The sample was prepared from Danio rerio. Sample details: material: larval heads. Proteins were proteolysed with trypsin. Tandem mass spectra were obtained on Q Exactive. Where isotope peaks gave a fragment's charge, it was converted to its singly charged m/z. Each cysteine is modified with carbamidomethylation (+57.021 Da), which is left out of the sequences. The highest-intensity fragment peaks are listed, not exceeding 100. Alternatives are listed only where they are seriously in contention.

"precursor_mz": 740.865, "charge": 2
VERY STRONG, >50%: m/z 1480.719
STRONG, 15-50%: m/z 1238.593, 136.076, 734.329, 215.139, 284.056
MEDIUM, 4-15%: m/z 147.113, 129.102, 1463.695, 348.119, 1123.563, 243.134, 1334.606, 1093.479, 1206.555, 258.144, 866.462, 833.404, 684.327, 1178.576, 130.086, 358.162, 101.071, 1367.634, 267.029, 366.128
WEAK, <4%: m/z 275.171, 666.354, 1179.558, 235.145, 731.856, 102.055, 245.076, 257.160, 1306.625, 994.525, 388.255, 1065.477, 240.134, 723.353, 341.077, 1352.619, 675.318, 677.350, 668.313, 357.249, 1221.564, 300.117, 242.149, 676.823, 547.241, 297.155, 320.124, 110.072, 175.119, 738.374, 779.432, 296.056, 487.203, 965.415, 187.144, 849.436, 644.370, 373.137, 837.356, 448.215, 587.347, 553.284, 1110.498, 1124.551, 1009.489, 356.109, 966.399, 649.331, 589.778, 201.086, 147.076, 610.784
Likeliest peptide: no peptide assigned
Neutral mass: 1479.715 Da